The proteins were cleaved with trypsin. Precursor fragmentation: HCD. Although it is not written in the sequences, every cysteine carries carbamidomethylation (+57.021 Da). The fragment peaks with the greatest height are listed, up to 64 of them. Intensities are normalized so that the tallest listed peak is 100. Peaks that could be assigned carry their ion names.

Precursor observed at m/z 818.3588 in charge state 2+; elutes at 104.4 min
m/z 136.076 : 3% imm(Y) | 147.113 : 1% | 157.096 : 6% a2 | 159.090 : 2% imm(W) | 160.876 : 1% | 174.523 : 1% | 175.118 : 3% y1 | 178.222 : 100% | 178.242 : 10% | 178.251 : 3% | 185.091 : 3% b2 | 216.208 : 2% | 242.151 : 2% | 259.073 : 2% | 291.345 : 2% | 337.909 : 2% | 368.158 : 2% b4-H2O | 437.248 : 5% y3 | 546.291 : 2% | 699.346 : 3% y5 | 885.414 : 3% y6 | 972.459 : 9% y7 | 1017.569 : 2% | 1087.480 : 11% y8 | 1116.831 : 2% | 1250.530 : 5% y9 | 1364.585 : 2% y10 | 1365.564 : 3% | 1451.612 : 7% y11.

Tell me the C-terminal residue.
Arginine [R].

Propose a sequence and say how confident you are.
SPSNYDSWFDYVR
Chance of being right: 99%
Next best: none close

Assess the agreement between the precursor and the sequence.
theoretical_mz=818.3573; error=+1.8 ppm.

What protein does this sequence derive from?
Cell cycle control crn (Crooked neck) protein-like (Q8GTX9), residues 337 to 349 (other genes whose proteins hold it: 4).